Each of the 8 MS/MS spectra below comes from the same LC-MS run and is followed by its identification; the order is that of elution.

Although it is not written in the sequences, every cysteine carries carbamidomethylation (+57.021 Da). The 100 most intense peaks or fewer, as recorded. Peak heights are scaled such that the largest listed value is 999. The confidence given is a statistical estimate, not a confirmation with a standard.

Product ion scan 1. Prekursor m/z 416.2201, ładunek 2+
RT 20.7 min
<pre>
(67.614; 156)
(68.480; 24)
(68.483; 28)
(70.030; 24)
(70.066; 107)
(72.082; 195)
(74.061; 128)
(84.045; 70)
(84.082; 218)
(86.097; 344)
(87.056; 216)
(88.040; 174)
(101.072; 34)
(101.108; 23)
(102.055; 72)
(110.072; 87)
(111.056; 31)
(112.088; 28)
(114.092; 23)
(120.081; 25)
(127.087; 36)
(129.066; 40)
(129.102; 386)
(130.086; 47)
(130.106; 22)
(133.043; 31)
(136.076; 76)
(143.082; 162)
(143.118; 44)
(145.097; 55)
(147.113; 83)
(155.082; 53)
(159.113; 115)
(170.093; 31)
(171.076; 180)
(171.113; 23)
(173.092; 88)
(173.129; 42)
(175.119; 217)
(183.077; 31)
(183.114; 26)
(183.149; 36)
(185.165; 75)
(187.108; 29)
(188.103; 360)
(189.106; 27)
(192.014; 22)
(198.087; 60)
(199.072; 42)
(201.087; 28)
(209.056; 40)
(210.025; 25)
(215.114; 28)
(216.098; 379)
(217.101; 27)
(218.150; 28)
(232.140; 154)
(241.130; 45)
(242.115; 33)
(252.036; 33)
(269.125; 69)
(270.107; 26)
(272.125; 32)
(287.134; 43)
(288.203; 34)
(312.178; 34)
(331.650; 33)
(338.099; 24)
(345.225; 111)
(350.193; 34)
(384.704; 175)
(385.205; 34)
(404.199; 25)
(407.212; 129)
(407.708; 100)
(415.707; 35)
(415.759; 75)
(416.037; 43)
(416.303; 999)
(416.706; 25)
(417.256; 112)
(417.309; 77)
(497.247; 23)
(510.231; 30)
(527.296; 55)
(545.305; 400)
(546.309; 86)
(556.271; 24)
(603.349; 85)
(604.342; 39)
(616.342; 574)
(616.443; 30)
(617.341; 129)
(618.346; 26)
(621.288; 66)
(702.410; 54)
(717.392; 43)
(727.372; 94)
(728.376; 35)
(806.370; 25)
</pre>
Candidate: NTAEAIGR
Chance of being right: 0.99
Matched intensity: 47% | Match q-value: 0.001
Labelled peaks: 74.061: Imm-T, 84.045: Imm-E-H2O, 86.097: Imm-L/I, 87.056: a1, 102.055: Imm-E, 112.088: Imm-R-NH3, 143.118: internal-IG-CO, 145.097: internal-TA-CO, 155.082: internal-TA-H2O, 171.113: internal-IG, 173.092: internal-TA, 175.119: y1, 183.077: internal-AE-H2O, 188.103: a2, 189.106: a2 isotope, 198.087: b2-H2O, 199.072: b2-NH3, 201.087: internal-AE, 215.114: y2-NH3, 216.098: b2, 217.101: b2 isotope, 232.140: y2, 269.125: b3-H2O, 270.107: b3-NH3, 272.125: internal-AEA, 287.134: b3, 345.225: y3, 350.193: y7-H2O++, 385.205: internal-AEAI, 407.212: precursor-H2O++, 407.708: precursor-NH3++, 527.296: y5-H2O, 545.305: y5, 546.309: y5 isotope, 616.342: y6, 617.341: y6 isotope, 618.346: y6 2nd isotope, 717.392: y7

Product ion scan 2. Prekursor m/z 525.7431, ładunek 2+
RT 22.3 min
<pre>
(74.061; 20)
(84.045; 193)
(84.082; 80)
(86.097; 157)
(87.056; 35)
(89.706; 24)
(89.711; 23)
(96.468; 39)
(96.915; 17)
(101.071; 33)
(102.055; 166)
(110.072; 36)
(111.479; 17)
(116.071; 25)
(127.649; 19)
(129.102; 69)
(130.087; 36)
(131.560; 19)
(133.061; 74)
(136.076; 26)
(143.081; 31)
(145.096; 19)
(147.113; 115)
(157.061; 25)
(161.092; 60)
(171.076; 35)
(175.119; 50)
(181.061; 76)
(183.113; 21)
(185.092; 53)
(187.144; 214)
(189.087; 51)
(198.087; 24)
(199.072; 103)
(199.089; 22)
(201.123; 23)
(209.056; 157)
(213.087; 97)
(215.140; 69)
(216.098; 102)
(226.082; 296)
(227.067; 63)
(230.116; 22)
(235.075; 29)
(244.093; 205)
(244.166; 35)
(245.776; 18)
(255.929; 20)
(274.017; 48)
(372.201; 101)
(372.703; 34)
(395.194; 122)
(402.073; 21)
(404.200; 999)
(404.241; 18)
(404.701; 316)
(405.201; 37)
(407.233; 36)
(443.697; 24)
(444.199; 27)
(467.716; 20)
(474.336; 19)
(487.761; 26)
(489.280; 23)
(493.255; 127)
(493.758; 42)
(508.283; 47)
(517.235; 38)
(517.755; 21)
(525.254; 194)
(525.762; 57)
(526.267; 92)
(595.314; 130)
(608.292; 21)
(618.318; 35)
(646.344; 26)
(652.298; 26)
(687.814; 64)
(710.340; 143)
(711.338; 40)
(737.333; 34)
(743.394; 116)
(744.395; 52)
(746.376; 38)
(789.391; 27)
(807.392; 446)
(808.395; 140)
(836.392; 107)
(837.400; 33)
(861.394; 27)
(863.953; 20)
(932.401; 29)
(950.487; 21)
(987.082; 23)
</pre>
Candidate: ENPDSTM[Oxidation]IK
Chance of being right: 0.99
Matched intensity: 64% | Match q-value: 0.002
Labelled peaks: 74.061: Imm-T, 84.045: Imm-E-H2O, 84.082: Imm-K-NH3, 86.097: Imm-L/I, 87.056: Imm-N, 102.055: a1, 129.102: y1-H2O, 130.087: y1-NH3, 147.113: y1, 161.092: internal-ST-CO, 171.076: internal-ST-H2O, 185.092: internal-PD-CO, 189.087: internal-ST, 213.087: internal-PD, 216.098: a2, 226.082: b2-H2O, 227.067: b2-NH3, 244.093: b2, 372.201: y7-CH4SO++, 372.703: y7-CH4SO++ isotope, 395.194: y7-H2O++, 404.200: y7++, 404.701: y7++ isotope, 405.201: y7++ 2nd isotope, 407.233: y3, 508.283: y4, 517.235: precursor-NH3++, 595.314: y5, 646.344: y6-CH4SO, 710.340: y6, 711.338: y6 isotope, 743.394: y7-CH4SO, 744.395: y7-CH4SO isotope, 807.392: y7, 808.395: y7 isotope

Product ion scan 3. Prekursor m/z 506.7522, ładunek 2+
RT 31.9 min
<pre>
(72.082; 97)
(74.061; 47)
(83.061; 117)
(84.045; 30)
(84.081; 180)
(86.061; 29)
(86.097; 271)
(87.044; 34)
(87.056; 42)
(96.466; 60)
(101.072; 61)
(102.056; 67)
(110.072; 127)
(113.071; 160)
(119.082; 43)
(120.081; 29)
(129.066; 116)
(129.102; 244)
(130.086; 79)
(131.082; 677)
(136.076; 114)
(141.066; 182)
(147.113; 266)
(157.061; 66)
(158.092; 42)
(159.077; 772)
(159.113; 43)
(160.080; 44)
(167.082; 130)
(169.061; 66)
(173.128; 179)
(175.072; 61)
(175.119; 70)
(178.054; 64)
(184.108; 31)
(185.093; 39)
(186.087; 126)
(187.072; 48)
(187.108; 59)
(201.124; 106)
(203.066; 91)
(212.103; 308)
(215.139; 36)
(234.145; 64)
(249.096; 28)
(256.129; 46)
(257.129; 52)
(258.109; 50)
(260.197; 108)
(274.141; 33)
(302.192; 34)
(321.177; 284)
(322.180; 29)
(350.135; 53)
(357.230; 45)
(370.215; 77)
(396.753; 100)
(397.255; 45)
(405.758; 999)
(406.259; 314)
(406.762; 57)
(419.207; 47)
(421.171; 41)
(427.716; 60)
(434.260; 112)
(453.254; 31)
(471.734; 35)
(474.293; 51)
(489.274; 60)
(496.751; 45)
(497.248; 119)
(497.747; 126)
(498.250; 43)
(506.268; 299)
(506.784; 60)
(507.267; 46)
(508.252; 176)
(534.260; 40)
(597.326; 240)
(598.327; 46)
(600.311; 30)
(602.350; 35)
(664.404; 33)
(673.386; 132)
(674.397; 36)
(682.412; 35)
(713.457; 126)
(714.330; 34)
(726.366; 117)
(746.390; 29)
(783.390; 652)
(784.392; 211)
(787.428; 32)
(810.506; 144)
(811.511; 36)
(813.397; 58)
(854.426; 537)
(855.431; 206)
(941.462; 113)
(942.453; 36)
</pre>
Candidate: ASAGEYISSK
Chance of being right: 0.99
Matched intensity: 57% | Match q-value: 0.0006
Labelled peaks: 84.045: Imm-E-H2O, 84.081: Imm-K-NH3, 86.097: Imm-L/I, 101.072: internal-AG-CO, 102.056: Imm-E, 129.066: internal-AG, 129.102: y1-H2O, 130.086: y1-NH3, 131.082: a2, 136.076: Imm-Y, 141.066: b2-H2O, 147.113: y1, 157.061: internal-SS-H2O, 159.077: b2, 160.080: b2 isotope, 169.061: internal-GE-H2O, 173.128: internal-IS-CO, 175.072: internal-SS, 187.072: internal-GE, 201.124: internal-IS, 212.103: b3-H2O, 234.145: y2, 258.109: internal-AGE, 321.177: y3, 322.180: y3 isotope, 350.135: internal-GEY, 419.207: y8-NH3++, 421.171: internal-AGEY, 427.716: y8++, 434.260: y4, 497.747: precursor-H2O++, 498.250: precursor-H2O++ isotope, 597.326: y5, 598.327: y5 isotope, 726.366: y6, 783.390: y7, 784.392: y7 isotope, 854.426: y8, 855.431: y8 isotope, 941.462: y9

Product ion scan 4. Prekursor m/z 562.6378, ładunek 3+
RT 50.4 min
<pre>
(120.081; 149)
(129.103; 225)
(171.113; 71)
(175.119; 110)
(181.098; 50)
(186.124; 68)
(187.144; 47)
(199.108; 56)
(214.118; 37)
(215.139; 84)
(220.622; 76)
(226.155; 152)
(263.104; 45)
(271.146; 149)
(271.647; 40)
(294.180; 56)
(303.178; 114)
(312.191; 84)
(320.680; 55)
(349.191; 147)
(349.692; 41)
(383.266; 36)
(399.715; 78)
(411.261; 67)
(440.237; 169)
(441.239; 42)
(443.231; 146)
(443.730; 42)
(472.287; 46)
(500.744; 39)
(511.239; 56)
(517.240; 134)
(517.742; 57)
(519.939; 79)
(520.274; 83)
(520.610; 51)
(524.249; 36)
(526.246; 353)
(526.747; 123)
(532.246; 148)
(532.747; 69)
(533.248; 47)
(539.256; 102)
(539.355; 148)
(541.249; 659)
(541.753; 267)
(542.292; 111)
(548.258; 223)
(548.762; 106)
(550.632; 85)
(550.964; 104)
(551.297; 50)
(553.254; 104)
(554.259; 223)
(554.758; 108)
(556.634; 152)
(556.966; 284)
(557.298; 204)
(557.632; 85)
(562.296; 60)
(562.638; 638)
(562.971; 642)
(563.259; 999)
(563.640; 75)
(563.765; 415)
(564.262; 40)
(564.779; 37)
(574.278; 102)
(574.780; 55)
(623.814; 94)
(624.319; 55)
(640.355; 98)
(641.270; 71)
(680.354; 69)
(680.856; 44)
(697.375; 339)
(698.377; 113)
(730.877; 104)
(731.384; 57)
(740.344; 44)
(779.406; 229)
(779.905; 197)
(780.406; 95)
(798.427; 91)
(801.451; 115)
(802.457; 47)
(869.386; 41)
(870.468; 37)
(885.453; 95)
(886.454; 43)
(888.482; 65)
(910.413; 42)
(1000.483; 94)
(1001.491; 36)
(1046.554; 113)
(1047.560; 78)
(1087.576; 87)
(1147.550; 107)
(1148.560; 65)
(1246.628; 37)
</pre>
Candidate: KPTLVFDSTGVTHQR
Chance of being right: 0.99
Matched intensity: 57% | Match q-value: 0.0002
Labelled peaks: 120.081: Imm-F, 171.113: internal-PT-CO, 175.119: y1, 181.098: internal-PT-H2O, 187.144: internal-TL-CO, 199.108: internal-PT, 215.139: internal-TL, 220.622: y3++, 226.155: b2, 263.104: internal-FD, 271.146: y4++, 271.647: y4++ isotope, 294.180: internal-PTL-H2O, 303.178: y2, 312.191: internal-PTL, 320.680: y5++, 349.191: y6++, 349.692: y6++ isotope, 399.715: y7++, 411.261: internal-PTLV, 440.237: y3, 441.239: y3 isotope, 443.231: y8++, 443.730: y8++ isotope, 500.744: y9++, 519.939: y14+++, 520.274: y14+++ isotope, 520.610: y14+++ 2nd isotope, 539.355: b5, 556.634: precursor-H2O+++, 556.966: precursor-NH3+++, 557.298: precursor-NH3+++ isotope, 557.632: precursor-NH3+++ 2nd isotope, 562.638: precursor+++, 562.971: precursor+++ isotope, 574.278: y10++, 574.780: y10++ isotope, 623.814: y11++, 624.319: y11++ isotope, 640.355: y5, 680.354: y12++, 680.856: y12++ isotope, 697.375: y6, 698.377: y6 isotope, 730.877: y13++, 731.384: y13++ isotope, 779.406: y14++, 779.905: y14++ isotope, 780.406: y14++ 2nd isotope, 798.427: y7, 801.451: b7, 802.457: b7 isotope, 870.468: b8-H2O, 885.453: y8, 886.454: y8 isotope, 888.482: b8, 1000.483: y9, 1001.491: y9 isotope, 1046.554: b10, 1047.560: b10 isotope, 1147.550: y10, 1148.560: y10 isotope, 1246.628: y11

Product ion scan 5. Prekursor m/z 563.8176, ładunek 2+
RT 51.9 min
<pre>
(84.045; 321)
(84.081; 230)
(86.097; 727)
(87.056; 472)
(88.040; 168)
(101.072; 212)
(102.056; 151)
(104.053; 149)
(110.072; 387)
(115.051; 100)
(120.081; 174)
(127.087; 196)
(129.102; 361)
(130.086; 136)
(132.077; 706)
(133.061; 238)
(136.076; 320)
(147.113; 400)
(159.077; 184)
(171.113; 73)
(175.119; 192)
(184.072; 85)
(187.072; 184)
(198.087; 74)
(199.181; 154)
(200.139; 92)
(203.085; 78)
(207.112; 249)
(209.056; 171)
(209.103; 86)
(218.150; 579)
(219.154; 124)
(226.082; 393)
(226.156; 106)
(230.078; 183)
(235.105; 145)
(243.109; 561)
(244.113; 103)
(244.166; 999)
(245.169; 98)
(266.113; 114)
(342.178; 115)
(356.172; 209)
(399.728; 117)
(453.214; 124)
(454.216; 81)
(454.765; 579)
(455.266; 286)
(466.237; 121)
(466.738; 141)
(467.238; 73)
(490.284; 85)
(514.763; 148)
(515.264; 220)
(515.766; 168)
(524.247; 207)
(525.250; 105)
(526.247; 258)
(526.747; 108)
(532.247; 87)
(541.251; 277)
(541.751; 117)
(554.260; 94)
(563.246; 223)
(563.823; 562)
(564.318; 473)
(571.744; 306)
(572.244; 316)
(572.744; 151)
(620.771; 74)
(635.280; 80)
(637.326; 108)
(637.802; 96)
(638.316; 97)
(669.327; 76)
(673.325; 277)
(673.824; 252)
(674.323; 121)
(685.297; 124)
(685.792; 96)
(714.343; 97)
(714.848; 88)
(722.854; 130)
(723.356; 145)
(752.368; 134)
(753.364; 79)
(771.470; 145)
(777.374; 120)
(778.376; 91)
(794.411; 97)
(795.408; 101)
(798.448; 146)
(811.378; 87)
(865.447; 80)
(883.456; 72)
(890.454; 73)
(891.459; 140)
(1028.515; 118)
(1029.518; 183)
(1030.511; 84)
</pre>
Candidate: FAHALETLPK
Chance of being right: 0.99
Matched intensity: 28% | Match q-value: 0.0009
Labelled peaks: 84.045: Imm-E-H2O, 84.081: Imm-K-NH3, 86.097: Imm-L/I, 102.056: Imm-E, 110.072: Imm-H, 120.081: Imm-F, 129.102: y1-H2O, 130.086: y1-NH3, 147.113: y1, 226.156: y2-H2O, 244.166: y2, 245.169: y2 isotope, 356.172: b3, 454.765: y8++, 455.266: y8++ isotope, 490.284: y9++, 752.368: b7-H2O, 771.470: y7

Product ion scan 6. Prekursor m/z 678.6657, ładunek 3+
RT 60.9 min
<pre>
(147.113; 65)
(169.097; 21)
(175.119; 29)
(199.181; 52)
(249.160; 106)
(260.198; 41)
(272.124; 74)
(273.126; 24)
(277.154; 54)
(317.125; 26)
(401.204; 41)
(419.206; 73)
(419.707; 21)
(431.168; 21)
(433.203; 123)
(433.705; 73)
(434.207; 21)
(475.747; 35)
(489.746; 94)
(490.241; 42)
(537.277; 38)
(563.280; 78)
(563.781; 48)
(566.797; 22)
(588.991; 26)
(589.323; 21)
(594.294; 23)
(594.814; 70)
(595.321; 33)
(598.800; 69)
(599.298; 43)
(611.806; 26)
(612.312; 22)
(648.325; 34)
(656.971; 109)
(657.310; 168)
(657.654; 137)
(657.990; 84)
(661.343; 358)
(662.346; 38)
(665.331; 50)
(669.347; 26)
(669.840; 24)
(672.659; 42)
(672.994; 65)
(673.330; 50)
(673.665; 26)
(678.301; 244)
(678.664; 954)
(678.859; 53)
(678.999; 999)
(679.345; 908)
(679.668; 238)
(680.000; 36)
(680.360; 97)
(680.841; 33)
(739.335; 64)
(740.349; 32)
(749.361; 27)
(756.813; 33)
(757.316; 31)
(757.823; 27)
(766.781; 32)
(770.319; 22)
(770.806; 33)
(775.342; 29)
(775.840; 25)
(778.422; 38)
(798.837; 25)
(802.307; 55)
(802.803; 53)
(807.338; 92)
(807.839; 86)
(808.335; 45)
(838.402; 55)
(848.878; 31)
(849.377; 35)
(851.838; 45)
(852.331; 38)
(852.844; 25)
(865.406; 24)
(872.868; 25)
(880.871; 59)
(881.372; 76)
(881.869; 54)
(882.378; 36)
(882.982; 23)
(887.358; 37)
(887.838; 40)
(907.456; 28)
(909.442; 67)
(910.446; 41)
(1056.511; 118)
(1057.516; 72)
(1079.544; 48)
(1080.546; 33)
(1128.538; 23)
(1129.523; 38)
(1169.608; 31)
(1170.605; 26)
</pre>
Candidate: RTEM[Oxidation]PPHLFAVSDQAYR
Chance of being right: 0.99
Matched intensity: 41% | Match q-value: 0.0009
Labelled peaks: 175.119: y1, 433.203: b7++, 433.705: b7++ isotope, 434.207: b7++ 2nd isotope, 489.746: b8++, 537.277: y4, 563.280: b9++, 563.781: b9++ isotope, 598.800: b10++, 599.298: b10++ isotope, 648.325: b11++, 672.659: precursor-H2O+++, 672.994: precursor-NH3+++, 673.330: precursor-NH3+++ isotope, 673.665: precursor-NH3+++ 2nd isotope, 678.664: precursor+++, 678.999: precursor+++ isotope, 739.335: y6, 740.349: b13-H2O++, 749.361: b13++, 838.402: y7, 865.406: b7, 909.442: y8, 910.446: y8 isotope, 1056.511: y9, 1057.516: y9 isotope, 1169.608: y10, 1170.605: y10 isotope

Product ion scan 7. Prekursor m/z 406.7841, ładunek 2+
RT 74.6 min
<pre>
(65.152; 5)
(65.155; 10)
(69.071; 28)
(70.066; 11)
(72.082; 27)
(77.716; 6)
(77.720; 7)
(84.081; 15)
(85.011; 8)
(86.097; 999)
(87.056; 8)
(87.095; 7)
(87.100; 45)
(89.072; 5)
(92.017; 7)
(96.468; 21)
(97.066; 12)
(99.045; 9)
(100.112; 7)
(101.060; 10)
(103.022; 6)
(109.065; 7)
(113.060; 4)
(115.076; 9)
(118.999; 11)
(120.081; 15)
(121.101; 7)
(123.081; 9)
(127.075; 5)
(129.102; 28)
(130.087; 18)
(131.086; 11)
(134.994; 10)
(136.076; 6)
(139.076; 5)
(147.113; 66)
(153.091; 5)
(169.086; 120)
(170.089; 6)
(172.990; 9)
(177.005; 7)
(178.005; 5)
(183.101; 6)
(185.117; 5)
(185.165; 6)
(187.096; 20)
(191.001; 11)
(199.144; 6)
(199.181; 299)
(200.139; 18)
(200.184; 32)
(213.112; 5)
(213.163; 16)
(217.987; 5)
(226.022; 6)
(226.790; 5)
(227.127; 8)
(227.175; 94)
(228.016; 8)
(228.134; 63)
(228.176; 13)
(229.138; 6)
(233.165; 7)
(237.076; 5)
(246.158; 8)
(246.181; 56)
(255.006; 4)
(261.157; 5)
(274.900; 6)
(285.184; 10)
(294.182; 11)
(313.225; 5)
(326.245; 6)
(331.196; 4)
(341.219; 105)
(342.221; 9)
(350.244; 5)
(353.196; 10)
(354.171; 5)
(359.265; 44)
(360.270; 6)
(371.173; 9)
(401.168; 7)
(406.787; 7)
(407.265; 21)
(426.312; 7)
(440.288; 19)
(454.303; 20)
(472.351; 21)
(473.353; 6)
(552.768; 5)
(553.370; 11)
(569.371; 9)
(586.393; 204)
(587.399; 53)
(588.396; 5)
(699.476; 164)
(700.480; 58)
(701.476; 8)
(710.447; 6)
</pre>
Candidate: ILNILVK
Chance of being right: 0.99
Matched intensity: 79% | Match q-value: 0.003
Labelled peaks: 72.082: Imm-V, 84.081: Imm-K-NH3, 86.097: Imm-L/I, 87.056: Imm-N, 87.100: Imm-L/I isotope, 129.102: y1-H2O, 130.087: y1-NH3, 147.113: y1, 199.181: a2, 200.139: internal-LN-CO, 200.184: a2 isotope, 227.175: b2, 228.134: internal-LN, 229.138: internal-LN isotope, 246.181: y2, 285.184: y5-NH3++, 313.225: a3, 326.245: internal-ILV, 341.219: b3, 342.221: b3 isotope, 350.244: y6++, 359.265: y3, 360.270: y3 isotope, 406.787: precursor++, 440.288: internal-NILV, 454.303: b4, 472.351: y4, 473.353: y4 isotope, 569.371: y5-NH3, 586.393: y5, 587.399: y5 isotope, 699.476: y6, 700.480: y6 isotope

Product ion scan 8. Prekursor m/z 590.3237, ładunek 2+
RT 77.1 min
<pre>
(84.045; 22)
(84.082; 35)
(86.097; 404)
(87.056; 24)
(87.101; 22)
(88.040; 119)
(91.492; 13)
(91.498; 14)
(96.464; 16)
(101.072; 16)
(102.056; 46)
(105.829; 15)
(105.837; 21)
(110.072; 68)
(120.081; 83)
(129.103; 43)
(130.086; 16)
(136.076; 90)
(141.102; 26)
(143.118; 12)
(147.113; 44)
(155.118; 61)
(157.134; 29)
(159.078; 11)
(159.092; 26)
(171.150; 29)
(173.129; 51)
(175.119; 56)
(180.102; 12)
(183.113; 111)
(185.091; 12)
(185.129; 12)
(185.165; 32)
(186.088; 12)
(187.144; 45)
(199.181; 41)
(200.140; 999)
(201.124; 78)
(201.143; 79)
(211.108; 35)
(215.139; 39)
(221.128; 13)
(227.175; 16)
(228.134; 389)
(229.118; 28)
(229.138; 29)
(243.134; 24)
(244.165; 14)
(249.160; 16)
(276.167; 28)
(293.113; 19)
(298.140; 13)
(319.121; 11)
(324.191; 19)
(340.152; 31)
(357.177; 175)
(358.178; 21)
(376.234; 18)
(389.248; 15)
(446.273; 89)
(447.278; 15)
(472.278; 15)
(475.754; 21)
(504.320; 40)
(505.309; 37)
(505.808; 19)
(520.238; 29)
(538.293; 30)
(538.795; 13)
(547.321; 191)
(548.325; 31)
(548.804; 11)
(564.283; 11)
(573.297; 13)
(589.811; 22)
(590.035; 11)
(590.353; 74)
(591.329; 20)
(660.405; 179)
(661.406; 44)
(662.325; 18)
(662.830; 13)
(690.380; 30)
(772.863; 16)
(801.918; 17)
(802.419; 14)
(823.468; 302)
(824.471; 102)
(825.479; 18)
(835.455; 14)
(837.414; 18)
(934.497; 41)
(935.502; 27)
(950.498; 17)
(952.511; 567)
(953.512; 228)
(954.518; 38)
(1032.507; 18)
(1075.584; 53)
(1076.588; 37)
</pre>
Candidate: NIEYLTGLTR
Chance of being right: 0.99
Matched intensity: 71% | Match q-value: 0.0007
Labelled peaks: 84.045: Imm-E-H2O, 86.097: Imm-L/I, 87.056: a1, 87.101: Imm-L/I isotope, 102.056: Imm-E, 136.076: Imm-Y, 159.078: internal-TG, 175.119: y1, 187.144: internal-LT-CO, 200.140: a2, 201.143: a2 isotope, 211.108: b2-NH3, 215.139: internal-LT, 228.134: b2, 229.138: b2 isotope, 243.134: internal-IE, 276.167: y2, 293.113: internal-EY, 340.152: b3-NH3, 357.177: b3, 358.178: b3 isotope, 389.248: y3, 446.273: y4, 447.278: y4 isotope, 520.238: b4, 547.321: y5, 548.325: y5 isotope, 660.405: y6, 661.406: y6 isotope, 823.468: y7, 824.471: y7 isotope, 825.479: y7 2nd isotope, 934.497: y8-H2O, 935.502: y8-H2O isotope, 952.511: y8, 953.512: y8 isotope, 954.518: y8 2nd isotope

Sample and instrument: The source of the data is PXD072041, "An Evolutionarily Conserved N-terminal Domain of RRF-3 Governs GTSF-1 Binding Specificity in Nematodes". Species listed for the study: Caenorhabditis briggsae and Pristionchus pacificus. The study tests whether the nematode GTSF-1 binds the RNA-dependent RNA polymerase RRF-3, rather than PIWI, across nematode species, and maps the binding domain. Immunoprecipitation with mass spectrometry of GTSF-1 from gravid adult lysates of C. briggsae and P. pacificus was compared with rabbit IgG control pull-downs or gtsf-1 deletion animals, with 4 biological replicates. Recorded for this sample: material: whole animals (gravid adults); genotype: wild type; treatment: IgG control (rabbit IgG); time: adult; extract: immunoprecipitation. The proteins were cleaved with trypsin. MS instrument: Q Exactive Plus | fragmentation: HCD.